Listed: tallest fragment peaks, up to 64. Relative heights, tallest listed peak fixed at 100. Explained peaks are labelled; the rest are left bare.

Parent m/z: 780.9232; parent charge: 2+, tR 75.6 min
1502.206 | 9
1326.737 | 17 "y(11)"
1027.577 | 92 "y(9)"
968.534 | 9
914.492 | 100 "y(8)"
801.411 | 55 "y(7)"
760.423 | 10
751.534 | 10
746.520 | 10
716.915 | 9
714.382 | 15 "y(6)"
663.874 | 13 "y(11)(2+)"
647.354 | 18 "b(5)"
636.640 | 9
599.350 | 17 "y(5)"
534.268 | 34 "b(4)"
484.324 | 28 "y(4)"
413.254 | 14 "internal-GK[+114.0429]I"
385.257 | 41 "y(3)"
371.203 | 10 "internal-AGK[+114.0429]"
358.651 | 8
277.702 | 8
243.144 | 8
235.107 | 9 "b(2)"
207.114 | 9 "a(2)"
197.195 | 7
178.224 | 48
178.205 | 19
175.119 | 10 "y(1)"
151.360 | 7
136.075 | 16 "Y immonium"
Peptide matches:
1. YAGK[+114.0429]ILSDDVPIR 99%
Modifications: a diglycine remnant of ubiquitin on K4 | Chemical formula: C69H113N19O22 | Calculated monoisotopic mass: 1559.8308 Da | Explained intensity: 74% | Backbone bonds with an ion: 9 of 12 | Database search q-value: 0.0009 | From protein: UV excision repair protein RAD23 homolog A (RAD23A, P54725) | Observed mass: 1559.832 Da | Residues whose order the peaks leave open: Y1-A2, G3-K4, P11-I12

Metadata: This one is from Homo sapiens. The sample: strain: HEK293T; material: cells; genotype: mysterin RING finger and RZ finger mutant (H4014N/H4509A) overexpression; extract: K-ε-GG ubiquitin remnant peptide enrichment. The enzyme used for digestion was trypsin. Acquisition: HCD on Orbitrap Fusion Lumos.